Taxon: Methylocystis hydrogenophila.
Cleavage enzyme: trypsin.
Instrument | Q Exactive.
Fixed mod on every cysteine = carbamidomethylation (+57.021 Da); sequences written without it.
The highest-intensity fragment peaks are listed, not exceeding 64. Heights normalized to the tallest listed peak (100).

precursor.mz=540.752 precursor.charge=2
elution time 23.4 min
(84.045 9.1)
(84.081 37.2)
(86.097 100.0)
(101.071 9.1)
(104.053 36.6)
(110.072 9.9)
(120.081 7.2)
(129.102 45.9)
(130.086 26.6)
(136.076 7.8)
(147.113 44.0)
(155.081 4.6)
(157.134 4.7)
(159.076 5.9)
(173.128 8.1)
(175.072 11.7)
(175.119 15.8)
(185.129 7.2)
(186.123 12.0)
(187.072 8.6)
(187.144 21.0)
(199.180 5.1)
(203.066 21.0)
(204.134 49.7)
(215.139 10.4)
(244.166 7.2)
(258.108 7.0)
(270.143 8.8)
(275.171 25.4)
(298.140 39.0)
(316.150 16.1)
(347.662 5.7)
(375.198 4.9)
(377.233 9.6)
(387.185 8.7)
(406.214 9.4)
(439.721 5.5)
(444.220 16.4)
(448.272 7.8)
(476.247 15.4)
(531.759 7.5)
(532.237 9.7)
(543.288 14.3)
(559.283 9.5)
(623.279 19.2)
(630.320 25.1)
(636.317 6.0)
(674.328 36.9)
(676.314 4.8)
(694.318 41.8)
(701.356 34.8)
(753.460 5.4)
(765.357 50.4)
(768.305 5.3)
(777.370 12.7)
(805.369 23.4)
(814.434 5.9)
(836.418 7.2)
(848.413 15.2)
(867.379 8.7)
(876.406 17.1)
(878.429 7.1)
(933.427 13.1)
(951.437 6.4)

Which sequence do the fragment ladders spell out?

The precursor, m/z 540.752 with charge state 2+, has neutral mass 1079.489 Da.

Starting from water plus a proton (19.018), the y series reads from the C-terminus:
y1 175.119: +156.101 = R
y3 375.198: +200.079 = tentatively A + E, order unknown
y4 476.247: +101.049 = T
y5 623.279: +147.032 = M(+15.99)
y6 694.318: +71.039 = A
y7 765.357: +71.039 = A
y8 878.429: +113.072 = L/I
What is left from the last y ion to MH+: 202.07 = tentatively A + M, or D + S, order unknown

b series, N-terminal end first, starting from the mass of a proton (1.007):
b2 203.066: +202.059 = tentatively A + M, or D + S, order unknown
b3 316.150: +113.084 = L/I
b4 387.185: +71.035 = A

Result: <202.059>LAAM[Oxidation]T<200.079>R, incomplete where a mass is shown. Each L may be isoleucine.

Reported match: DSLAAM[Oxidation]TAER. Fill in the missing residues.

202.059: DS, 202.059 by calculation
200.079: AE, 200.080 by calculation
Whole peptide: calculated 1079.492 Da, measured 1079.489.

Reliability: secure
Assigned peaks: immonium E-H2O 84.045, immonium L/I 86.097, immonium M 104.053, a_2 175.072, y_1 175.119, b_2 203.066, b_3-H2O 298.140, b_3 316.150, y_6++ 347.662, y_3 375.198, b_4 387.185, y_8++ 439.721, y_4 476.247, parent-NH3++ 532.237, y_5-CH4SO 559.283, y_5 623.279, y_6-CH4SO 630.320, y_6-H2O 676.314, y_6 694.318, y_7-CH4SO 701.356, y_7 765.357, y_8 878.429
Probable co-eluting peptide: RATDVMMAGK (2+, m/z 540.27): y_1 147.113, y_2 204.134, y_3 275.171, y_4 406.214, b_4 444.220, b_5 543.288, y_6 636.317, b_6 674.328, b_7 805.369, b_8 876.406, b_9 933.427